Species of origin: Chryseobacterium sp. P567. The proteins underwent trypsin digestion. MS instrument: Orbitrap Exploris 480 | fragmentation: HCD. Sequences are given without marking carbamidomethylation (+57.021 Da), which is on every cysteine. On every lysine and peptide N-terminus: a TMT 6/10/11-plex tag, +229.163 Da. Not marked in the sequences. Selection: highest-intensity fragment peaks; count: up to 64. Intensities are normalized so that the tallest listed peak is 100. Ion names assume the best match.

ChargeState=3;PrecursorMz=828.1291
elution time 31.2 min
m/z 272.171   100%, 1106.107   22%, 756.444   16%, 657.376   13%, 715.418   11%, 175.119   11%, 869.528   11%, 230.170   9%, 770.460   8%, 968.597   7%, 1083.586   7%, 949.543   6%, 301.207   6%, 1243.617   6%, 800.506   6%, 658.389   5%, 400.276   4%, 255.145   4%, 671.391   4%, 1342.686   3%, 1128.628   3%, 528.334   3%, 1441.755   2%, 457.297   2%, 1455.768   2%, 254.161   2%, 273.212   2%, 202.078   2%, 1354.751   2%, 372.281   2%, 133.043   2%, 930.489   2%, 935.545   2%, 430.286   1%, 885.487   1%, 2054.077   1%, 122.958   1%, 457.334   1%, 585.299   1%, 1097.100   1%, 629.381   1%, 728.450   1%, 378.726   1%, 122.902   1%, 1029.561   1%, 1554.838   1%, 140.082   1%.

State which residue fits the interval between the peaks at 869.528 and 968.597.
Delta = 99.069; match: valine (V) (residue mass 99.068).

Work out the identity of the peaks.
175.119: y1
272.171: y2
585.299: y5
1354.751: y10
301.207: b1
400.276: b2
457.297: b3
528.334: b4
657.376: b5
756.444: b6
869.528: b7
968.597: b8
1128.628: b9
1441.755: b12
949.543: b14^2
1106.107: b17^2
254.161: y2-H2O
255.145: y2-NH3
1097.100: b17-H2O^2
273.212: a1
372.281: a2
629.381: a5
728.450: a6
457.334: internal VK
671.391: internal KPTD
770.460: internal PTDVK
133.043: imm C(cam)
230.170: intact tag

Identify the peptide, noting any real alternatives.
AVGAEVIVCPTDVKPTDPR (high)